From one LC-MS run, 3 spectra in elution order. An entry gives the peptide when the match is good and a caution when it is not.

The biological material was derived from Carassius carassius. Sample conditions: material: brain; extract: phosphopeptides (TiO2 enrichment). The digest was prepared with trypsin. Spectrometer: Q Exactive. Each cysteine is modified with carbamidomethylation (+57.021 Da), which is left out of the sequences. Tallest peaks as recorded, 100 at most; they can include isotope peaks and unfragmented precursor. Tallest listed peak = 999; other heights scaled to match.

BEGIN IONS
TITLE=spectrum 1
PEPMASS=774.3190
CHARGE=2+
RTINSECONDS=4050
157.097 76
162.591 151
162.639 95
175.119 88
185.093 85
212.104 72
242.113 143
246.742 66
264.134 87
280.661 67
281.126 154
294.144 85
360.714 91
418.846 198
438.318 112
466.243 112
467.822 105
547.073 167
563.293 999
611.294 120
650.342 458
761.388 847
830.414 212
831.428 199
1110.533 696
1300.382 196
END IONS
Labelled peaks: 175.119 [y1 +R] | 466.243 [y4 +GSF] | 563.293 [y5 +P] | 761.388 [y7 +PT] | 830.414 [y8-H3PO4] | 242.113 [int. PGS]
Putative peptide: IQS[+79.9663]PNS[+79.9663]PTPGSFR
Confidence: 90%
Chemical formula: C60H96N18O26P2 | Theoretical neutral mass: 1546.6218 Da | Precursor mass error: +1.0 ppm | Cleavages seen: 4 of 12 | Order not fixed by the main ion series: I1-S6, P7-T8, G10-F12

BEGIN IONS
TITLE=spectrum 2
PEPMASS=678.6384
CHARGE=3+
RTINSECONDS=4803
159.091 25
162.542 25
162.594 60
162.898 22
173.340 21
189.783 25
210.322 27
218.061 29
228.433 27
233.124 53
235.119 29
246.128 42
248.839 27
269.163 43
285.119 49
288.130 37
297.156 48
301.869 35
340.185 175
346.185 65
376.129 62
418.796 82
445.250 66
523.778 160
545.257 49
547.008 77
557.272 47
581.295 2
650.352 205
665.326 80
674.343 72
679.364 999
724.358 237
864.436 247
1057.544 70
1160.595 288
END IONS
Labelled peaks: 346.185 [y3 +NGR] | 445.250 [y4 +V] | 340.185 [y6++ +PH] | 864.436 [y8 +GQ] | 376.129 [b4] | 523.778 [y10-H3PO4++] | 1160.595 [y11-H3PO4] | 724.358 [y13-H3PO4++] | 218.061 [int. GC] | 235.119 [int. PH] | 159.091 [imm W]
Putative peptide: TGGCITWNS[+79.9663]LGQPHVNGR
Confidence: 90%
Chemical formula: C82H129N28O29PS | Theoretical neutral mass: 2032.8939 Da | Precursor mass error: -0.2 ppm | Cleavages seen: 5 of 17 | Order not fixed by the main ion series: T1-C4, I5-L10, G11-Q12, P13-H14, N16-R18

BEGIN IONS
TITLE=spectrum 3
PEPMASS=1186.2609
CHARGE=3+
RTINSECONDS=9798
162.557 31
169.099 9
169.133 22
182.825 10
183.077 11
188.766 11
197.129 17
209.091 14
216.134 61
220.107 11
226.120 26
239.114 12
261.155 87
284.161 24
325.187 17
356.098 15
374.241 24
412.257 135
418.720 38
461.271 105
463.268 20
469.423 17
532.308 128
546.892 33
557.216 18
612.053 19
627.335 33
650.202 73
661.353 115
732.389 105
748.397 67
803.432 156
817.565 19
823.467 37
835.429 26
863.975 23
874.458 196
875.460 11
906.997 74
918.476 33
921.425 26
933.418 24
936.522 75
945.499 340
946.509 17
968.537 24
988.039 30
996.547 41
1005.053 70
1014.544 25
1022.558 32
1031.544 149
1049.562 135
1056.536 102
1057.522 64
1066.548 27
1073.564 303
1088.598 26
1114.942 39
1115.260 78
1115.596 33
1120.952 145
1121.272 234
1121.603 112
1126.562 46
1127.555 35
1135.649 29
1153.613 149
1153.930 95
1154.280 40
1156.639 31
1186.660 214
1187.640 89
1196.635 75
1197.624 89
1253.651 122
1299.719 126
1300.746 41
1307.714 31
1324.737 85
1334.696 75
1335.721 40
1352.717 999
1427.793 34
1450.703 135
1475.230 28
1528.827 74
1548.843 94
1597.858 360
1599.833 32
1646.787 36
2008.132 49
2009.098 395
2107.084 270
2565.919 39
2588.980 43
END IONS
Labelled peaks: 261.155 [y2 +NK] | 374.241 [y3 +L] | 461.271 [y4 +S] | 532.308 [y5 +A] | 661.353 [y6 +E] | 732.389 [y7 +A] | 803.432 [y8 +A] | 874.458 [y9 +A] | 945.499 [y10 +A] | 1073.564 [y11 +Q] | 1299.719 [y13 +LL] | 1427.793 [y14 +Q] | 1528.827 [y15 +T] | 2107.084 [y20] | 1475.230 [y28++] | 933.418 [b8] | 1450.703 [b13] | 1646.787 [b15 +PV] | 1056.536 [y11-NH3] | 1597.858 [y16-H3PO4] | 906.997 [y18-H3PO4++] | 2009.098 [y20-H3PO4] | 1005.053 [y20-H3PO4++] | 1156.639 [y23-H3PO4++] | 748.397 [b7-H3PO4] | 835.429 [b8-H3PO4] | 1049.562 [b10-H3PO4] | 1196.635 [b11-H3PO4] | 1253.651 [b12-H3PO4] | 627.335 [b12-H3PO4++] | 1352.717 [b13-H3PO4] | 1548.843 [b15-H3PO4] | 1599.833 [b31-H3PO4++] | 1153.613 [precursor-H3PO4+++] | 169.133 [int. VP-CO] | 197.129 [int. VP] | 216.134 [int. SK] | 239.114 [int. TH] | 284.161 [int. PVS] | 412.257 [int. PVSK] | 875.460 [y9 13C] | 946.509 [y10 13C]
Putative peptide: ILS[+79.9663]DVTHSTIFGVPVSKS[+79.9663]TQLLQAAAAEASLNK
Confidence: 40%
Competing matches: ILS[+79.9663]DVTHSTIFGVPVS[+79.9663]KSTQLLQAAAAEASLNK, 15%; ILSDVT[+79.9663]HSTIFGVPVSKS[+79.9663]TQLLQAAAAEASLNK, 15%; ILS[+79.9663]DVTHSTIFGVPVSKST[+79.9663]QLLQAAAAEASLNK, 5%
The site of the modification is ambiguous.